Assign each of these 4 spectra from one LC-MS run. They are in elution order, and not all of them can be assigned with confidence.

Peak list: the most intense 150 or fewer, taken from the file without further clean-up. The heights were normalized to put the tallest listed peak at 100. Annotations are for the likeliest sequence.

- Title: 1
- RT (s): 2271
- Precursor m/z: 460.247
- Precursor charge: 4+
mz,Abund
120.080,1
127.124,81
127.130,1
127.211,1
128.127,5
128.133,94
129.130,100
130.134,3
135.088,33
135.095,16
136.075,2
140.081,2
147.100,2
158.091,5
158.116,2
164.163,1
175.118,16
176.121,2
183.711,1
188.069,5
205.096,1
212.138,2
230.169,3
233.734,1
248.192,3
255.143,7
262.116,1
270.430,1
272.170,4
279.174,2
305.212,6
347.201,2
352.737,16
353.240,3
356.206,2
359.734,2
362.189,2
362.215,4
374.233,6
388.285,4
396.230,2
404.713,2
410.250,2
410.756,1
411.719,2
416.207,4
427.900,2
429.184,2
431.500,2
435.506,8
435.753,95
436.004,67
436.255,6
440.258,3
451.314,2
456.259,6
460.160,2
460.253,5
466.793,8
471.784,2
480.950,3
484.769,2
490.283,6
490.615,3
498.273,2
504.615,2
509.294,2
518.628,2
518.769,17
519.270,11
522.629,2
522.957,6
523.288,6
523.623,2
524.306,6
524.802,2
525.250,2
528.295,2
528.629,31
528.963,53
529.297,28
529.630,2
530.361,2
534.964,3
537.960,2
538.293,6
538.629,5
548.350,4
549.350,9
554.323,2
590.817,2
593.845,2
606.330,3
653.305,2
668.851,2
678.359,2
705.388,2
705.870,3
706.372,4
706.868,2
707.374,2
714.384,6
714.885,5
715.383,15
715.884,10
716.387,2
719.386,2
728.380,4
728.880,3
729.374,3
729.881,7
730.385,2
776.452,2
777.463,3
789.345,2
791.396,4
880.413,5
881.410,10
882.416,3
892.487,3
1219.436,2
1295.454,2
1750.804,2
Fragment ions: 175.12 [y1 +R] | 272.17 [y2 +P] | 352.74 [y3++ +K(tmtpro)] | 410.25 [y4++ +D] | 466.79 [y5++ +L] | 524.31 [y6++ +D] | 456.26 [y8+++ +YR] | 158.09 [y1-NH3] | 255.14 [y2-NH3] | 593.85 [y7-NH3++] | 347.20 [b3-H3PO4++] | 404.71 [b4-H3PO4++] | 518.77 [b6-H3PO4++] | 435.75 [p-H3PO4++++] | 136.08 [immonium Y] | 305.21 [tag ion] | 127.12 [reporter ion] | 127.13 [reporter ion] | 128.13 [reporter ion] | 128.13 [reporter ion] | 129.13 [reporter ion] | 130.13 [reporter ion] | 176.12 [y1 iso1] | 353.24 [y3++ iso1] | 410.76 [y4++ iso1] | 436.00 [p-H3PO4++++ iso1] | 436.26 [p-H3PO4++++ iso2] | 519.27 [b6-H3PO4++ iso1]
Candidate: (tmtpro)-S(ph)YRDLDK(tmtpro)PR
Assignment confidence: very high
PTMs: a TMTpro tag on the N-terminus, phosphorylation on S1 and a TMTpro tag on K7
Bond coverage: 7 of 8

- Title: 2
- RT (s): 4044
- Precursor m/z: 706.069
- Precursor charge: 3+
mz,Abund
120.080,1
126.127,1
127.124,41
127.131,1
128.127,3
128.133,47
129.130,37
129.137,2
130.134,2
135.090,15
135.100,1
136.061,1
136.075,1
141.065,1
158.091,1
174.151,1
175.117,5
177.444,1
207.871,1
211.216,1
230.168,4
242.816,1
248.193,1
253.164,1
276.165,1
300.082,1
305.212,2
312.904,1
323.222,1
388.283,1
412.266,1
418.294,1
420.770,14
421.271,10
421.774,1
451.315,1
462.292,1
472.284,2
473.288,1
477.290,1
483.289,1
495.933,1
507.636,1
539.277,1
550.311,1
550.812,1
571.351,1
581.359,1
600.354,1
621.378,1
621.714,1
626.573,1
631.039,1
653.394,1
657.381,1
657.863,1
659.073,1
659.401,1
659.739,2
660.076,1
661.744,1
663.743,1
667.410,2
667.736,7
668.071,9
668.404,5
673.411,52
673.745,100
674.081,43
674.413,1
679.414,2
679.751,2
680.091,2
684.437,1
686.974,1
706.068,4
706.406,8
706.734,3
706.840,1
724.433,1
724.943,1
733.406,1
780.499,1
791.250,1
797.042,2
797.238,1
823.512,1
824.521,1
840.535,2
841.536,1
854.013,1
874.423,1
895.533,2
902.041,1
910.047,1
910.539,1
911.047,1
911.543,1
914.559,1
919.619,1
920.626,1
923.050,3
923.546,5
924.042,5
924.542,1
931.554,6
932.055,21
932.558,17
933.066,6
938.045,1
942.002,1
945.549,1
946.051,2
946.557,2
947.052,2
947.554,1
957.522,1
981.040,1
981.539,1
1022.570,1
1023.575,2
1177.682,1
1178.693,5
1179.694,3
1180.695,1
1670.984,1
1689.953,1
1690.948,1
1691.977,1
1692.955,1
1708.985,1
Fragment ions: 175.12 [y1 +R] | 276.17 [y2 +T] | 472.28 [y4 +PV] | 571.35 [y5 +V] | 840.54 [y7 +LR] | 420.77 [y7++] | 550.31 [y10++ +SGD] | 158.09 [y1-NH3] | 823.51 [y7-NH3] | 919.62 [b3-H3PO4] | 1178.69 [b6-H3PO4] | 673.41 [p-H3PO4+++] | 706.07 [p+++] | 305.21 [tag ion] | 126.13 [reporter ion] | 127.12 [reporter ion] | 127.13 [reporter ion] | 128.13 [reporter ion] | 128.13 [reporter ion] | 129.13 [reporter ion] | 129.14 [reporter ion] | 130.13 [reporter ion] | 421.27 [y7++ iso1] | 421.77 [y7++ iso2] | 473.29 [y4 iso1] | 550.81 [y10++ iso1] | 673.75 [p-H3PO4+++ iso1] | 674.08 [p-H3PO4+++ iso2] | 674.41 [p-H3PO4+++ iso3] | 706.41 [p+++ iso1] | 706.73 [p+++ iso2] | 824.52 [y7-NH3 iso1] | 841.54 [y7 iso1] | 920.63 [b3-H3PO4 iso1] | 1179.69 [b6-H3PO4 iso1] | 1180.70 [b6-H3PO4 iso2]
Candidate: (tmtpro)-K(tmtpro)LS(ph)SGDLRVPVTR
Assignment confidence: moderate
Alternative assignments: (tmtpro)-K(tmtpro)LSS(ph)GDLRVPVTR (very low)
These differ only in where the modification sits.

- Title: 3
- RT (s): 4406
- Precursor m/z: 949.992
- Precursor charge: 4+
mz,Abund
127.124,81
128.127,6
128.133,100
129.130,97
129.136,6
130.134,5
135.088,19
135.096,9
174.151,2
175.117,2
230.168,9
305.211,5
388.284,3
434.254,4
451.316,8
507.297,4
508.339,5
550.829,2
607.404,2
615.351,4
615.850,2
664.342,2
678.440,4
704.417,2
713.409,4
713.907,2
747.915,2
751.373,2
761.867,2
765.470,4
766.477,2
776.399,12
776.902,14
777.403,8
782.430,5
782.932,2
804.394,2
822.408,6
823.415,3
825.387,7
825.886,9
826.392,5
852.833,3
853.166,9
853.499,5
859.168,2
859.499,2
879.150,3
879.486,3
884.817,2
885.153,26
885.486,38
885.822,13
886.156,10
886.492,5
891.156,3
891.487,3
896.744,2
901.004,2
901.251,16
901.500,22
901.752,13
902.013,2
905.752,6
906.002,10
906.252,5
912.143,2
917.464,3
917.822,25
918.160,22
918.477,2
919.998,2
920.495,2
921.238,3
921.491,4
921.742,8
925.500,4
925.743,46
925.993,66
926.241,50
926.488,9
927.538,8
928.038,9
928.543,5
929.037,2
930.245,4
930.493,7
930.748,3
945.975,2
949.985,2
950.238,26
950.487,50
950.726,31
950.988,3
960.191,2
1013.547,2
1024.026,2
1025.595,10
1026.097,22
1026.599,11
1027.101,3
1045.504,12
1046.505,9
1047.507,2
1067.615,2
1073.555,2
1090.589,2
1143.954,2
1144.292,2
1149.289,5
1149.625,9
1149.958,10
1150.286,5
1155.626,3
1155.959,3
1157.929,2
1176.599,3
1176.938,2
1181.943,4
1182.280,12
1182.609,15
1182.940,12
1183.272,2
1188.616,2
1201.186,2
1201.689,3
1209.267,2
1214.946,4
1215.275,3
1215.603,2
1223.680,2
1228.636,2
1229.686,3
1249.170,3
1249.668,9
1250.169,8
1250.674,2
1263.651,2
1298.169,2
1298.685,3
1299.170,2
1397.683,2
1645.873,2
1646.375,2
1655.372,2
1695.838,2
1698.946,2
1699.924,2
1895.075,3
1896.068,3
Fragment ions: 451.32 [y1 +K(tmtpro)] | 678.44 [y3 +NL] | 765.47 [y4 +S] | 1223.68 [y8] | 927.54 [y11++ +PTK(tmtpro)] | 1025.60 [y13++ +PV] | 434.25 [b1 +(tmtpro)-E] | 664.34 [b3 +TE] | 751.37 [b4 +S] | 822.41 [b5 +A] | 804.39 [b5-H2O] | 1045.50 [b8-H3PO4] | 825.39 [b13-H3PO4++] | 925.50 [p-H3PO4++++] | 949.99 [p++++] | 305.21 [tag ion] | 127.12 [reporter ion] | 128.13 [reporter ion] | 128.13 [reporter ion] | 129.13 [reporter ion] | 129.14 [reporter ion] | 130.13 [reporter ion] | 766.48 [y4 iso1] | 823.42 [b5 iso1] | 825.89 [b13-H3PO4++ iso1] | 826.39 [b13-H3PO4++ iso2] | 928.04 [y11++ iso1] | 928.54 [y11++ iso2] | 929.04 [y11++ iso3] | 1026.10 [y13++ iso1] | 1026.60 [y13++ iso2] | 1027.10 [y13++ iso3] | 1046.51 [b8-H3PO4 iso1] | 1047.51 [b8-H3PO4 iso2]
Candidate: (tmtpro)-ETESAPGS(ph)PRAVT(ph)PVPTK(tmtpro)TEEVSNLK(tmtpro)
Assignment confidence: high
PTMs: a TMTpro tag on the N-terminus, phosphorylation on S8, phosphorylation on T13, a TMTpro tag on K18 and a TMTpro tag on K26
Bond coverage: 10 of 25

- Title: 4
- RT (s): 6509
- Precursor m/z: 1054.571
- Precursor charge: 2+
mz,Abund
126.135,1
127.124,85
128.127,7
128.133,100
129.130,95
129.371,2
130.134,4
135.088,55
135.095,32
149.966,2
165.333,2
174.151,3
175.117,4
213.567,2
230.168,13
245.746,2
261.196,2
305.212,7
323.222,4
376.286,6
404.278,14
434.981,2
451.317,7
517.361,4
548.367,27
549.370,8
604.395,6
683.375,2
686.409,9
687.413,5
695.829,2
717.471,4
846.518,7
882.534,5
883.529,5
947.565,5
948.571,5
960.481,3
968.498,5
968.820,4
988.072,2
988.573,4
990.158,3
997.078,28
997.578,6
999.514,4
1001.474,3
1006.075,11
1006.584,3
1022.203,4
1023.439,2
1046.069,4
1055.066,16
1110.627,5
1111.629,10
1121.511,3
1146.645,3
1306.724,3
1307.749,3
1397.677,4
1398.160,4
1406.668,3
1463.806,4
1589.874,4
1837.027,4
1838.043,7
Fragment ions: 451.32 [y1 +K(tmtpro)] | 548.37 [y2 +P] | 404.28 [b1 +(tmtpro)-V] | 517.36 [b2 +L] | 604.40 [b3 +S] | 717.47 [b4 +L] | 846.52 [b5 +E] | 947.57 [b6 +T] | 1110.63 [b7 +Y] | 376.29 [a1] | 1046.07 [p-NH3++] | 305.21 [tag ion] | 126.14 [reporter ion] | 127.12 [reporter ion] | 128.13 [reporter ion] | 128.13 [reporter ion] | 129.13 [reporter ion] | 130.13 [reporter ion] | 549.37 [y2 iso1] | 948.57 [b6 iso1]
Candidate: (tmtpro)-VLSLETYPVSS(ph)PK(tmtpro)
Assignment confidence: high
Alternative assignments: (tmtpro)-VLSLETYPVS(ph)SPK(tmtpro) (very low)
These differ only in where the modification sits.
PTMs: a TMTpro tag on the N-terminus, phosphorylation on S11 and a TMTpro tag on K13
Bond coverage: 9 of 12

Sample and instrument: Species in the dataset: Homo sapiens and Bos taurus. Experimental condition: strain: Expi293; material: cell line tryptic peptides; treatment: pooled quench conditions; extract: phosphopeptide enriched (Zr IMAC); pooled channels: Tris, hydroxylamine, methylamine quench. Protein digestion was performed with trypsin. Spectra were acquired by HCD fragmentation; the instrument was Orbitrap Ascend.